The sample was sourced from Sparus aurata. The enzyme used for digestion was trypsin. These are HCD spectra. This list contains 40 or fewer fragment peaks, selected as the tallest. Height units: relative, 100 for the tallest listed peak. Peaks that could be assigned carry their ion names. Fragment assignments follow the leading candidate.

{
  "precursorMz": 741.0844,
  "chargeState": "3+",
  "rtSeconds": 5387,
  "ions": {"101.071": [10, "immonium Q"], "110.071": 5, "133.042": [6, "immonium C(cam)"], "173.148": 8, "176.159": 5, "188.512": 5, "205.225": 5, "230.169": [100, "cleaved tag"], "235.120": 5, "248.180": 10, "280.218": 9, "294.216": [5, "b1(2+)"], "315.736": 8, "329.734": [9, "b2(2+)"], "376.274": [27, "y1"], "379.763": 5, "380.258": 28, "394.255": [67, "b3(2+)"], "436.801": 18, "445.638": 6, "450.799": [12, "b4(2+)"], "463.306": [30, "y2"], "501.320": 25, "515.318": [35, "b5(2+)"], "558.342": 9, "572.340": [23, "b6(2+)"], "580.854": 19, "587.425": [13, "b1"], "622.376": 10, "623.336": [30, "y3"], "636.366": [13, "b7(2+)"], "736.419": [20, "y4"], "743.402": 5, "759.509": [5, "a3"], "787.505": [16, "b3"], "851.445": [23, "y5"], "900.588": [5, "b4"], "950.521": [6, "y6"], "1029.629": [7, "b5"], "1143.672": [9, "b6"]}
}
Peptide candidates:
1. (tmt)-K(tmt)AELENQVDLC(cam)SK(tmt) (very strong, 99%)
Explained intensity: 72%
Cleavages seen: 12 of 12
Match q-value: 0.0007
Organism: Sparus aurata
Observed mass: 2220.231 Da